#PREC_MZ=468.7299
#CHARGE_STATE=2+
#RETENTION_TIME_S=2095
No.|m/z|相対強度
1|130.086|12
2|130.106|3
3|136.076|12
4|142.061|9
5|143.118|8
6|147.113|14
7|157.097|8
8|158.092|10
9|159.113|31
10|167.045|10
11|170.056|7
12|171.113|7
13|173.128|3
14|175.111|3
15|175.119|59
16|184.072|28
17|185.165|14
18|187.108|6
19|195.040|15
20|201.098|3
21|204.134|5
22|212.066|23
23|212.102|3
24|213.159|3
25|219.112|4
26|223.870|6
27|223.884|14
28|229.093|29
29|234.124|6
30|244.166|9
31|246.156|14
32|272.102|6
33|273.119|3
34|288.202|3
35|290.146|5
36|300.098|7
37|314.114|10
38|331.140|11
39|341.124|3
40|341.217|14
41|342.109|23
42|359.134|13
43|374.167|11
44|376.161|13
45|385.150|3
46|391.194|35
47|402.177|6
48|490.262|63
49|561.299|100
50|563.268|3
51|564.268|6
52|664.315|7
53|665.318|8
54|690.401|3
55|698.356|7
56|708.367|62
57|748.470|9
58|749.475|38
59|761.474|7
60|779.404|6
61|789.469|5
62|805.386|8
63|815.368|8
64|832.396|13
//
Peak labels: y(1) +R at 175.119, y(2) +D at 290.146, y(3) +T at 391.194, y(4) +V at 490.262, y(5) +A at 561.299, y(6) +F at 708.367, b(2) +NN at 229.093, b(3) +F at 376.161, y(1)-NH3 at 158.092, y(2)-NH3 at 273.119, y(3)-NH3 at 374.167, y(7)-NH3 at 805.386, b(2)-NH3 at 212.066, b(3)-NH3 at 359.134, a(2) at 201.098, internal AV-CO at 143.118, internal AV at 171.113, internal FA at 219.112
Sequences that fit:
* NNFAVTDR: 0.99
Modified residues: none | Precursor neutral mass: 935.445 Da | Stretches of unproven order: none

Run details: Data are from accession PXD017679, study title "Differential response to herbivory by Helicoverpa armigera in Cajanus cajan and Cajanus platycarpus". Organism(s): Cajanus cajan. Conditions of this sample: material: leaf. Protein digestion was performed with trypsin. Recorded on Q Exactive HF.